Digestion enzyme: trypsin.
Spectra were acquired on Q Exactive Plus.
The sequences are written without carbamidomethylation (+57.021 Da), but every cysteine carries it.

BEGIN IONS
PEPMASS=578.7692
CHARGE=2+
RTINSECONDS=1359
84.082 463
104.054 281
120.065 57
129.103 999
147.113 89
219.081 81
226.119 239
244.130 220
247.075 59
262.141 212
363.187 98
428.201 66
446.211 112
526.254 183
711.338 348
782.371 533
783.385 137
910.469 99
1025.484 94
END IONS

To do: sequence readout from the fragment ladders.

The precursor's neutral mass is 1155.524 Da, given m/z 578.7692 and charge 2+.

y series | from C-terminus | start H2O + H+ (19.018):
y1 147.113: +128.095 = K
y2 262.141: +115.028 = D
y3 363.187: +101.046 = T
y4 526.254: +163.067 = Y
y6 711.338: +185.084 = a gap that fits A + N, or G + Q (order open)
y7 782.371: +71.033 = A
y8 910.469: +128.098 = K
y9 1025.484: +115.015 = D
Subtract the last y ion from the whole peptide (MH+): 131.05 = M

b series, N-terminal end first, starting from the mass of a proton (1.007):
b2 247.075: +246.068 = a gap that fits D + M (order open)
b4 446.211: +199.136 = a gap that fits A + K (order open)

These steps get as far as MDKA[gap 185.084]YTDK, leaving the gaps open.

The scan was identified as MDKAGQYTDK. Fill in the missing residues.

GQ accounts for the 185.084 gap (calc. 185.080).
Peptide mass: 1155.523 Da (calculated).

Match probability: 99%
Annotation:
129.103,y1-H2O+
782.371,y7+
84.082,imm. K-NH3
711.338,y6+
104.054,imm. M
244.130,y2-H2O+
262.141,y2+
526.254,y4+
446.211,b4+
910.469,y8+
363.187,y3+
1025.484,y9+
147.113,y1+
219.081,a2+
428.201,b4-H2O+
247.075,b2+